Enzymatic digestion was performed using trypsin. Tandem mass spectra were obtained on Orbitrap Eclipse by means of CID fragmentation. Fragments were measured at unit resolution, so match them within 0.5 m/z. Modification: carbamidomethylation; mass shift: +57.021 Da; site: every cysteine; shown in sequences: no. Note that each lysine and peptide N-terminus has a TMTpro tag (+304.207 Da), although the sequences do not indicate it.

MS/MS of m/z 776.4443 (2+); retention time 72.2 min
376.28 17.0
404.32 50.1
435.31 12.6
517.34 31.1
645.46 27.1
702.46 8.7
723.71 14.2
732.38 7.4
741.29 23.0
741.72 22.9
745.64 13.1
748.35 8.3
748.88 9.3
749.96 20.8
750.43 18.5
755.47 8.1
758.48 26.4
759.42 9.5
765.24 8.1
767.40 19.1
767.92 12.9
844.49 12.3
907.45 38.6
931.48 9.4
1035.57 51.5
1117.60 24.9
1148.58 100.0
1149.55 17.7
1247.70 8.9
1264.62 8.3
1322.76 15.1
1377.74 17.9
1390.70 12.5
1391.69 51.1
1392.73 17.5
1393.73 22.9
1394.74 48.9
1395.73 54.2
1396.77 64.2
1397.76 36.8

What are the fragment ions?
376.28 is a(1), 404.32 is b(1), 435.31 is y(3), 517.34 is b(2), 645.46 is b(3), 702.46 is b(4), 755.47 is b(5)-H2O, 767.40 is precursor-H2O++, 844.49 is b(6), 907.45 is y(9), 931.48 is b(7), 1035.57 is y(10), 1117.60 is b(9), 1148.58 is y(11), 1149.55 is y(11) isotope, 1247.70 is b(10)-NH3, 1264.62 is b(10), 1377.74 is b(11)

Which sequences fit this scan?
VIQGAASGEFLR, probability 99%

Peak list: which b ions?
b1, b2, b3, b4, b6, b7, b9, b10 and b11.

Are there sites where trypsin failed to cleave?
The peptide contains none.

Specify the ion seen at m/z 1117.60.
The ion b(9) gives the peak at m/z 1117.60; it corresponds to the first 9 residues (VIQGAASGE), charge 1+.